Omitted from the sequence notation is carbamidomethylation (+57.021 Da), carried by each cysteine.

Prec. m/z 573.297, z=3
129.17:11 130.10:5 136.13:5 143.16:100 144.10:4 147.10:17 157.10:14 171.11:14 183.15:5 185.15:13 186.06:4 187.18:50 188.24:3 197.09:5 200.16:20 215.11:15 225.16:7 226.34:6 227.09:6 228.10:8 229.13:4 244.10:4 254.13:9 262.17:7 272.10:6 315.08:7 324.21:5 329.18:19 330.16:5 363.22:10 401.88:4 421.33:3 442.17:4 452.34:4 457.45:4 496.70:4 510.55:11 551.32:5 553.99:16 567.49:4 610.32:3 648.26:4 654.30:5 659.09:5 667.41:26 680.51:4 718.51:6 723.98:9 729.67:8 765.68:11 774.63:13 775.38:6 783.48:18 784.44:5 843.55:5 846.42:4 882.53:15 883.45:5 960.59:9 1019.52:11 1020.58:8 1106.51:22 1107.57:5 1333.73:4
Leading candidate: GITINISHVEYQTDK (99%)
PTMs: none; Calculated mass: 1716.8683 Da; Matched intensity: 54%; Backbone bonds with an ion: 12 of 14; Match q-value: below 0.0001
Marked peaks:
ion	m/z
y1-18	129.17
Y immonium	136.13
a2	143.16
y1	147.10
b2	171.11
b3-18	254.13
y2	262.17
b3	272.10
y3	363.22
y8^2	510.55
y9^2	553.99
y10^2	610.32
y5	654.30
y11^2	667.41
y12^2	723.98
y13^2	774.63
y6	783.48
y6 isotope	784.44
y7	882.53
y7 isotope	883.45
y8	1019.52
y8 isotope	1020.58
y9	1106.51
y9 isotope	1107.57
y11	1333.73

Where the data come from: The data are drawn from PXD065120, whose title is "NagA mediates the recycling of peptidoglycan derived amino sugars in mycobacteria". The sample was sourced from Mycolicibacterium smegmatis. Protease for the digest: trypsin. Instrument: Orbitrap Fusion. MS2 resolution: low (0.5 m/z tolerance).